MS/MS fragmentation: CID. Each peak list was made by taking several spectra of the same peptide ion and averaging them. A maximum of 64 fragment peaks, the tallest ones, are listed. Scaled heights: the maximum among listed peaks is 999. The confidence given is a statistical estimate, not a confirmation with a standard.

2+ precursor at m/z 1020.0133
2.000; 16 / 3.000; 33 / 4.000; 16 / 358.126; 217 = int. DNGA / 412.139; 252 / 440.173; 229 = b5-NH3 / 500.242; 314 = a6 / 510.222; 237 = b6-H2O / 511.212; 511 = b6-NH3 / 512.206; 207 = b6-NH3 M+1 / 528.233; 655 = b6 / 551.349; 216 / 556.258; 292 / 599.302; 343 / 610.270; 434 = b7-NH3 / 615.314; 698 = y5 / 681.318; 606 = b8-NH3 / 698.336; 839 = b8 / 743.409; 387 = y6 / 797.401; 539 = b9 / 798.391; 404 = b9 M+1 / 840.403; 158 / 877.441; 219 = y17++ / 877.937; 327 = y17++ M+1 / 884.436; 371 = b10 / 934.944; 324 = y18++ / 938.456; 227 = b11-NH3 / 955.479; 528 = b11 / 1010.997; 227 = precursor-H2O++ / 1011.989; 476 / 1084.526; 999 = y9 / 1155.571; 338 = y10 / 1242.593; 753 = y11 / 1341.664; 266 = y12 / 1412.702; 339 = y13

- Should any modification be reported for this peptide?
  The answer is no.

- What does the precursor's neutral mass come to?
  The calculation (m/z − 1.00728) × 2 returns 2038.012 Da.

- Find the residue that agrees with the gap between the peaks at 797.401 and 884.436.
  For a gap of 87.035, the match is serine (S), with residue mass 87.032.

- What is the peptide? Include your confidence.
  AVDNGAVAVSAPEDKPWGQK
Conf.: 0.99
Competing matches: none found

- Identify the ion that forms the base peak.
  m/z 1084.526 is assigned as y9, that is, the last 9 residues (PEDKPWGQK), charge 1+.

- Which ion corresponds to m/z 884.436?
  The ion observed at m/z 884.436 is b10. It represents the first 10 residues (AVDNGAVAVS), charge 1+.